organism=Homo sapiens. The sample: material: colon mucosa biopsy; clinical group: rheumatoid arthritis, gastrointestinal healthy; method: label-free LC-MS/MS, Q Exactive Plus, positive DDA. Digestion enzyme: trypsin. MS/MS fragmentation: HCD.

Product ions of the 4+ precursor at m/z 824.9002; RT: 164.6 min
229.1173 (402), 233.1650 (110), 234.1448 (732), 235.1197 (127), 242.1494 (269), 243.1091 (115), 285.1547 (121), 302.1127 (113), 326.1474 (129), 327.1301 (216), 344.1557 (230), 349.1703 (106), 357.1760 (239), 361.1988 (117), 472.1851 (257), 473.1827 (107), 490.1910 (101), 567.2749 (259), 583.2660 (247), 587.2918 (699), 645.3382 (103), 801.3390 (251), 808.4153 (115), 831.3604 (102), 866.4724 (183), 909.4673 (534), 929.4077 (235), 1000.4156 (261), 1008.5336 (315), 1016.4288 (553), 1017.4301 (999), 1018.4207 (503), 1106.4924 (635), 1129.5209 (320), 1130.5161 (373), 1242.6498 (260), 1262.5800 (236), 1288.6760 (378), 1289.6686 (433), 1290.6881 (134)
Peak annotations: 234.1448 (y2+) | 909.4673 (y8+) | 229.1173 (b2+) | 1008.5336 (y9+) | 1242.6498 (y11+) | 567.2749 (y5+) | 357.1760 (b3+) | 344.1557 (int. QNT) | 326.1474 (int. QNT-H2O) | 808.4153 (y7+) | 349.1703 (y3+)
Peptide: DIQNTQC[Carbamidomethyl]LLNVEHLSAGC[Carbamidomethyl]PHVTLQFADSK as its M+1 isotope
Confidence: moderate
Next best: DIQN[Deamidated]TQC[Carbamidomethyl]LLNVEHLSAGC[Carbamidomethyl]PHVTLQFADSK, very weak; DIQNTQC[Carbamidomethyl]LLN[Deamidated]VEHLSAGC[Carbamidomethyl]PHVTLQFADSK, very weak
Protein's organism: Homo sapiens
Neutral mass: 3295.572 Da (M+1 peak)